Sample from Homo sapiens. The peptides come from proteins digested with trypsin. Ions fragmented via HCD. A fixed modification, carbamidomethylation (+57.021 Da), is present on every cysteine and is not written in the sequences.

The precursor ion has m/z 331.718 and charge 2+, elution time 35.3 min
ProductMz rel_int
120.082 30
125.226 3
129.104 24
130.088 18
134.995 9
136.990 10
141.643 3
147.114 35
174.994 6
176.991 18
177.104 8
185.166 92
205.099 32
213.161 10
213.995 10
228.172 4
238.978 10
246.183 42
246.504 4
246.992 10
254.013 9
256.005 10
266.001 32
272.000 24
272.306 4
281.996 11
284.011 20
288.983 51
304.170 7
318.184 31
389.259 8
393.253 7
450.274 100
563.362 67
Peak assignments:
imm F 120.08
y1-H2O 129.10
y1-NH3 130.09
y1 147.11
internal GF-CO 177.10
a2 185.17
internal GF 205.10
b2 213.16
y2-H2O 228.17
y2 246.18
internal GFV 304.17
internal LGF 318.18
y3 393.25
y4 450.27
y5 563.36
Putative peptide: VLGFVK (confident, 99%)
Modified residues: none | Elemental formula: C33H55N7O7 | Calculated monoisotopic mass: 661.4163 Da | Observed mass: 661.421 Da